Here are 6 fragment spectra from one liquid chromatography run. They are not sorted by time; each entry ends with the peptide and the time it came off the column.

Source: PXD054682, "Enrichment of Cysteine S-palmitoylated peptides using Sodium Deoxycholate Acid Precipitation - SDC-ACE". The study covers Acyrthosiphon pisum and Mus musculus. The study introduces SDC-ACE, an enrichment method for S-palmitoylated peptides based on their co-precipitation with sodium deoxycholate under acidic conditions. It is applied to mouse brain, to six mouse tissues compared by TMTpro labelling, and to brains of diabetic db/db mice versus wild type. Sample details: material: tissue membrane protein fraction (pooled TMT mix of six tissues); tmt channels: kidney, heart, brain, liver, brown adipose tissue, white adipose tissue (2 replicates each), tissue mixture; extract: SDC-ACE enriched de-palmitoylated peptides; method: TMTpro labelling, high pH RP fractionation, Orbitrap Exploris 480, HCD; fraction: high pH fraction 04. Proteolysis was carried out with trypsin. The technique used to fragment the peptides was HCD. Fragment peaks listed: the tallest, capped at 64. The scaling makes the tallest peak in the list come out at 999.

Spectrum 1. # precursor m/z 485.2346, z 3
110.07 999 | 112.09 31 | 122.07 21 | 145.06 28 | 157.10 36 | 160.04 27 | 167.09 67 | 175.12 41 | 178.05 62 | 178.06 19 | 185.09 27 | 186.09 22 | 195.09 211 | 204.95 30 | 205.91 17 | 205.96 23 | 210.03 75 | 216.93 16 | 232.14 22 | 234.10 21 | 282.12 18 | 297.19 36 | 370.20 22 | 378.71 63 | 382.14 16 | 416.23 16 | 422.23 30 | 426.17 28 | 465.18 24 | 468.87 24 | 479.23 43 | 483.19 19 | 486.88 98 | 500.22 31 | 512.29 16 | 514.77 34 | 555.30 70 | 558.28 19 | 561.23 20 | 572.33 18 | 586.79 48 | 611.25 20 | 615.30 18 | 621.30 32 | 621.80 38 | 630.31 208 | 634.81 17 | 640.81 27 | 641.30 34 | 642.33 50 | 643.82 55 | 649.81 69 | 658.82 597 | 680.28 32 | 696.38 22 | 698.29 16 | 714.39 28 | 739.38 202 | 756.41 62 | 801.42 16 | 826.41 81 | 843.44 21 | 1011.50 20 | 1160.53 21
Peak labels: imm(H) (110.07), imm(R-NH3) (112.09), internal GS (145.06), internal SP-CO (157.10), a2+ (167.09), y1+ (175.12), internal SP (185.09), internal GQ (186.09), b2+ (195.09), y2+ (232.14), b3+ (282.12), y7-NH3++ (370.20), y7++ (378.71), y8++ (422.23), b5+ (426.17), b6-H2O+ (465.18), prec-H2O+++ (479.23), b6+ (483.19), y10++ (514.77), y5-NH3+ (555.30), y11++ (558.28), y5+ (572.33), y12++ (586.79), b7+ (611.25), y13-H2O++ (621.30), y13-H2O++ isotope (621.80), y13++ (630.31), y6-NH3+ (642.33), y14-H2O++ (649.81), y14++ (658.82), b8-H2O+ (680.28), b8+ (698.29), y7-NH3+ (739.38), y7+ (756.41), y8-NH3+ (826.41), y8+ (843.44), y10-NH3+ (1011.50)
Likeliest peptide: HGSGSGQSPSPSRGR (confidence 99%)
RT: 7.4 min

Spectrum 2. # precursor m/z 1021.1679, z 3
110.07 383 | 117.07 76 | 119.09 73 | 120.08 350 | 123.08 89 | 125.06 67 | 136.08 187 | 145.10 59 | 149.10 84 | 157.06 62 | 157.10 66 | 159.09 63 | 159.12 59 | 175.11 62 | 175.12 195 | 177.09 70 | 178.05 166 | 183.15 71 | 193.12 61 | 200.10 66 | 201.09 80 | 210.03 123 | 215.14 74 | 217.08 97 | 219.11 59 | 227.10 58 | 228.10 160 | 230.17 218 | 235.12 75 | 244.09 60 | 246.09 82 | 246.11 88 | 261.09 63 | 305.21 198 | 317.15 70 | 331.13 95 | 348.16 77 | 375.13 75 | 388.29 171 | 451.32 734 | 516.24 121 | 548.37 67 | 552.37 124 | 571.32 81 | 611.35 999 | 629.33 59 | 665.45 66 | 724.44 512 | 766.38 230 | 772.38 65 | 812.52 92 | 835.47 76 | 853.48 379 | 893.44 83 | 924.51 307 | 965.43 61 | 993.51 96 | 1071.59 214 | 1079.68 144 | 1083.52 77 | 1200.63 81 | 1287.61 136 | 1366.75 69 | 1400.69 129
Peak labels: imm(H) (110.07), imm(F) (120.08), imm(Y) (136.08), b2-H2O+ (157.06), internal AQ (200.10), internal AE (201.09), internal SE (217.08), internal FA (219.11), b3-H2O+ (228.10), internal HP (235.12), internal EN (244.09), internal NM (246.09), b3+ (246.11), internal ME (261.09), whole tag (305.21), b4+ (317.15), internal SEN (331.13), internal EFA (348.16), internal ENM (375.13), y1+ (451.32), b6+ (516.24), y2+ (611.35), b7+ (629.33), y3+ (724.44), b8+ (766.38), y4-H2O+ (835.47), y4+ (853.48), y5+ (924.51), y6+ (1071.59), b11+ (1083.52), y7+ (1200.63), b13+ (1287.61), b14+ (1400.69)
Likeliest peptide: SSAAQAIHPGYGFLSENMEFAELC[+57.0215]K[+304.2071] (confidence 99%)
RT: 84.7 min

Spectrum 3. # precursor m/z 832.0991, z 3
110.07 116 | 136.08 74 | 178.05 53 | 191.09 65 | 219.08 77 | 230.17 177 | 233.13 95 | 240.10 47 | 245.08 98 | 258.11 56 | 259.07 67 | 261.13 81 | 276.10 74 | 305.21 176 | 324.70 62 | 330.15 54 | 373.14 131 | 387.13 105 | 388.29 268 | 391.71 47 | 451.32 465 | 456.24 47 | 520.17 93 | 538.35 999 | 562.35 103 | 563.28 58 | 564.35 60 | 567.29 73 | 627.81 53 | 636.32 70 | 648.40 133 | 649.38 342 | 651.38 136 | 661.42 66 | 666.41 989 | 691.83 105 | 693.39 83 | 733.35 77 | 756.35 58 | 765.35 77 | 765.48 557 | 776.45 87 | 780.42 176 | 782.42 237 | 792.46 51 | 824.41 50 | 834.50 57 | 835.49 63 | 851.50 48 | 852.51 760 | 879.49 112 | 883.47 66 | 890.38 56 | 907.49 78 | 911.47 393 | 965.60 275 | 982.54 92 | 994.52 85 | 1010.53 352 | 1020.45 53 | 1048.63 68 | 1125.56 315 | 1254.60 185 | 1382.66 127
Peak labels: a2+ (191.09), b2+ (219.08), internal M[+15.9949]L-CO (233.13), internal EQ-H2O (240.10), internal DE (245.08), internal EQ (258.11), internal M[+15.9949]L (261.13), internal QM[+15.9949] (276.10), whole tag (305.21), y3-H2O++ (324.70), internal DEQ (373.14), b4++ (391.71), y1+ (451.32), b5++ (456.24), internal DEQM[+15.9949] (520.17), y2+ (538.35), internal K[+304.2071]E (562.35), b7++ (563.28), internal MK[+304.2071] (564.35), b8++ (627.81), y3-H2O+ (648.40), y3-NH3+ (649.38), internal SMK[+304.2071] (651.38), internal K[+304.2071]EV (661.42), y3+ (666.41), b9++ (691.83), internal MK[+304.2071]E (693.39), b10-H2O++ (756.35), b10++ (765.35), y4+ (765.48), internal K[+304.2071]EVD (776.45), internal SMK[+304.2071]E (780.42), b4+ (782.42), internal MK[+304.2071]EV (792.46), y5-H2O+ (834.50), y5-NH3+ (835.49), y5+ (852.51), a5+ (883.47), b5+ (911.47), y6+ (965.60), a6+ (982.54), b6+ (1010.53), y7-CH4SO+ (1048.63), b7+ (1125.56), b8+ (1254.60), b9+ (1382.66)
Likeliest peptide: MSMK[+304.2071]EVDEQM[+15.9949]LSVQSK[+304.2071] (confidence 99%)
RT: 61.6 min

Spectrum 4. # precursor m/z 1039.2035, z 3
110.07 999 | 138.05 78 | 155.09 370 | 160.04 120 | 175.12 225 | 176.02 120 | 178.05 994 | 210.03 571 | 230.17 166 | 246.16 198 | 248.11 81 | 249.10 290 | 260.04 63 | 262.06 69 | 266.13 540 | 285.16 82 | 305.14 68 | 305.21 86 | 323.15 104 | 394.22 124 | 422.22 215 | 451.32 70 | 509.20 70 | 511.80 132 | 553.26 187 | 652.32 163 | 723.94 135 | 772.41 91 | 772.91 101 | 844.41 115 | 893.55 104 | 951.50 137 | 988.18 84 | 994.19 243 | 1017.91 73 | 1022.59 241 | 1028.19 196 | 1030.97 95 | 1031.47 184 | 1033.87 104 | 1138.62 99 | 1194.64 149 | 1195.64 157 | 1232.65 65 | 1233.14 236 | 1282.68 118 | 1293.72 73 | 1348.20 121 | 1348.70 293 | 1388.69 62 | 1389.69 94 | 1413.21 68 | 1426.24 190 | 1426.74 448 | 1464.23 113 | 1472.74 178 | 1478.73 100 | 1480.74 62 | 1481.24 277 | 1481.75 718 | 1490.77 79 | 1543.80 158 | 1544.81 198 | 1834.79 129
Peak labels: imm(H) (110.07), y1+ (175.12), b2-H2O+ (248.11), b2-NH3+ (249.10), b2+ (266.13), internal QGV (285.16), b3-H2O+ (305.14), whole tag (305.21), b3+ (323.15), a4+ (394.22), b4+ (422.22), y6++ (511.80), b5+ (553.26), b6+ (652.32), y11++ (772.41), y11++ isotope (772.91), y5+ (893.55), y6+ (1022.59), y15++ (1138.62), y8+ (1194.64), y8+ isotope (1195.64), y17++ (1232.65), y9+ (1293.72), y22-NH3++ (1481.24), y22-NH3++ isotope (1481.75), y11+ (1543.80), y11+ isotope (1544.81)
Likeliest peptide: HQGVMVGMGQK[+304.2071]DSYVGDEAQSK[+304.2071]R (confidence 99%)
RT: 52.8 min

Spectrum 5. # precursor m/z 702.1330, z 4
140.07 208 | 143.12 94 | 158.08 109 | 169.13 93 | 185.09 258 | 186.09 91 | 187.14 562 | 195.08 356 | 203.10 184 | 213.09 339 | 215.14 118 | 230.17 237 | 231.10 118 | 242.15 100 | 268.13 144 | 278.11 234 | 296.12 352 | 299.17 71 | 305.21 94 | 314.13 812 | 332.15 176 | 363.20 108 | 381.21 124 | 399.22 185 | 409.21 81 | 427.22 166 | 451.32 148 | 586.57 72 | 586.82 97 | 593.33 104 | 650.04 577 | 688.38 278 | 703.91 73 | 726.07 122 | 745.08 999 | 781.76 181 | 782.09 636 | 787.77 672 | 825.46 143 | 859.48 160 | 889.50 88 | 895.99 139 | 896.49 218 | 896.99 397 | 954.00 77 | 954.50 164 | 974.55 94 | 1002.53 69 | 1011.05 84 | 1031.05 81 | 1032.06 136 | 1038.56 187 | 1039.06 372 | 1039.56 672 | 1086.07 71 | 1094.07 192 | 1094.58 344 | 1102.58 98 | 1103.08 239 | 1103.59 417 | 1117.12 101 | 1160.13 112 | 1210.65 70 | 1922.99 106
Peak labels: a2+ (203.10), b2-H2O+ (213.09), b2+ (231.10), internal IQG (299.17), whole tag (305.21), b3-H2O+ (314.13), b3+ (332.15), internal LDGL (399.22), b4-H2O+ (427.22), y1+ (451.32), y9+++ (593.33), y11+++ (650.04), y12+++ (688.38), y13+++ (726.07), y14+++ (745.08), y15+++ (787.77), y16+++ (825.46), y9++ (889.50), y11++ (974.55), y12++ (1032.06), y14++ (1117.12)
Likeliest peptide: ETTIQGLDGLSERC[+57.0215]AQYK[+304.2071]K[+304.2071] (confidence 99%)
RT: 62.6 min

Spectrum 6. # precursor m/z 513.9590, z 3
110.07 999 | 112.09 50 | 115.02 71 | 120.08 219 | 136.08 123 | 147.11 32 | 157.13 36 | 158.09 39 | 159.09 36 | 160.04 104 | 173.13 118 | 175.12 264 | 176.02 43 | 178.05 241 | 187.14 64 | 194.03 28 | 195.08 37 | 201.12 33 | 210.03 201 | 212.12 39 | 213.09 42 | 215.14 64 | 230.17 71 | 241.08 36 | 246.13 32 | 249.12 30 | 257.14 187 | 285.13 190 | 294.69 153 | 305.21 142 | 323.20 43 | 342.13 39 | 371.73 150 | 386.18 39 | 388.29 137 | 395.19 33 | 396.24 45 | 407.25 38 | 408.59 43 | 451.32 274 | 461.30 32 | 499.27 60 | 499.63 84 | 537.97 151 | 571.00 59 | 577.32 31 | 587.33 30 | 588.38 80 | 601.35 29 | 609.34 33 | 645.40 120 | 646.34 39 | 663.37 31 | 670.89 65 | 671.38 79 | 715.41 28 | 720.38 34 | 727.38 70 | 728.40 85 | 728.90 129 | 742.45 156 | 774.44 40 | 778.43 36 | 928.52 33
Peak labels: imm(H) (110.07), imm(F) (120.08), internal TI-CO (187.14), internal TI (215.14), internal FT (249.12), a2+ (257.14), b2+ (285.13), y2++ (294.69), whole tag (305.21), y3++ (323.20), y4++ (371.73), b3+ (386.18), y5++ (407.25), y1+ (451.32), b4+ (499.27), y2+ (588.38), y3+ (645.40), b6+ (727.38), y4+ (742.45), y6+ (928.52)
Likeliest peptide: HFTILDAPGHK[+304.2071] (confidence 99%)
RT: 55.3 min